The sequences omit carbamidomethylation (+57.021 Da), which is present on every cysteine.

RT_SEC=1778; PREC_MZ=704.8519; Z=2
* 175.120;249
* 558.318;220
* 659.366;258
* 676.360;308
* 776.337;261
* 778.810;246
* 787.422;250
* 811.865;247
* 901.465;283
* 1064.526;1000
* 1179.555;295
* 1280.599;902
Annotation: y_1 at 175.120, y_4 at 558.318, y_5 at 659.366, y_6 at 787.422, y_7 at 901.465, y_8 at 1064.526, y_9 at 1179.555, y_10 at 1280.599
Call: KTDYNQTHFVR, high, 99%
Modifications: none
Molecular formula: C62H93N19O19
Bonds covered: 8 of 10
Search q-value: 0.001
Organism: Cajanus cajan
Observed mass: 1407.689 Da
Specificity: one end was not made by the enzyme
Residues the ladder does not order: H8-V10

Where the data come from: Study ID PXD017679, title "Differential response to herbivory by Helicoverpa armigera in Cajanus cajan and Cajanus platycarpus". Derived from Cajanus cajan. Conditions of this sample: material: leaf. Cleaved with trypsin. Acquired on Q Exactive HF.